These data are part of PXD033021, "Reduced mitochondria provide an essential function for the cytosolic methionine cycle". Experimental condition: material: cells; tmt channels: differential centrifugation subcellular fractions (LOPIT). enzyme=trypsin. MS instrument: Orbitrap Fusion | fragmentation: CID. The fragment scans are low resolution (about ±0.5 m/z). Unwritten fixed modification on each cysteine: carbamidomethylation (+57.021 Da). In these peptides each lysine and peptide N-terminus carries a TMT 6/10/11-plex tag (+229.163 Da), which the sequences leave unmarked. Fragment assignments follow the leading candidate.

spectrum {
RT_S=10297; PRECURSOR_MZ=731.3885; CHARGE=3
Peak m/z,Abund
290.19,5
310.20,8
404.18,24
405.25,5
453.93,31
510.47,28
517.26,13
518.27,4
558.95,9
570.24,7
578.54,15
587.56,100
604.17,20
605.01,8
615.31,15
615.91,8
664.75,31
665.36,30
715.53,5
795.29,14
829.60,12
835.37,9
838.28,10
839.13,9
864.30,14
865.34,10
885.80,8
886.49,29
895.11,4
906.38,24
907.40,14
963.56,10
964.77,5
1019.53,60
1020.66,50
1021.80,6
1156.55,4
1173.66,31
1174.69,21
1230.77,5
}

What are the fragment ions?
290.19  y2 +DR
404.18  y3 +N
517.26  y4 +L
604.17  y5 +S
864.30  y7 +ME
963.56  y8 +V
1173.66  y10 +PI
587.56  y10++
835.37  b5
906.38  b6 +A
453.93  b6++
1019.53  b7 +L
510.47  b7++
558.95  b8++ +P
615.31  b9++ +I
664.75  b10++ +V
795.29  b12++ +ME
838.28  b13++ +S
895.11  b14++ +L
1156.55  y10-NH3
578.54  y10-H2O++
829.60  b13-H2O++
405.25  y3 iso1
518.27  y4 iso1
605.01  y5 iso1
907.40  b6 iso1
1020.66  b7 iso1
1174.69  y10 iso1

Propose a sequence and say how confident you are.
SLFEEALPIVMESLNDR, probability 99%

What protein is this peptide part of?
Uncharacterized protein (PAPYR_3266, A0ABQ8USC1), residues 576 to 592.

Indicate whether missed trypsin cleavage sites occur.
It has none.

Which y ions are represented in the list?
y2, y3, y4, y5, y7, y8 and y10.